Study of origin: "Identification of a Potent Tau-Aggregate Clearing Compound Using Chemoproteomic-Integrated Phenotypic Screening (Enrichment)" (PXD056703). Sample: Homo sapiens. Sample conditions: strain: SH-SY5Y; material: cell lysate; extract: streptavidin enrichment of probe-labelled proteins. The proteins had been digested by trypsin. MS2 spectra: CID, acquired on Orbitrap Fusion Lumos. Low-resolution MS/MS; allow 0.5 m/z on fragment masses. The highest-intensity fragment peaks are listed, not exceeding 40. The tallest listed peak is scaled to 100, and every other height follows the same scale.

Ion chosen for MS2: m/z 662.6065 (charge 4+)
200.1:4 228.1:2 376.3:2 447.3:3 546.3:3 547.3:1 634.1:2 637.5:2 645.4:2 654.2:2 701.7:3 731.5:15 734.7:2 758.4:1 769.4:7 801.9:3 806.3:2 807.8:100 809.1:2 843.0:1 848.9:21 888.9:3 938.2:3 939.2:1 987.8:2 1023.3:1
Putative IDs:
#1 NIDNPALADIYTEHAHQVVVAK(+229.16) - confident
Modified residues: a TMT 6/10/11-plex tag on K22
Error: +0.0 ppm
Bonds covered: 9 of 21
Order not shown by the fragments: N1-I2, P5-L7, A8-H16, Q17-V18
What each peak is: 376.3 [y1+ +K(+229.16)] | 447.3 [y2+ +A] | 546.3 [y3+ +V] | 645.4 [y4+ +V] | 637.5 [y15+++] | 731.5 [y18+++ +PAL] | 769.4 [y19+++ +N] | 807.8 [y20+++ +D] | 228.1 [b2+ +NI] | 888.9 [b16++] | 200.1 [a2+] | 547.3 [y3+ iso1]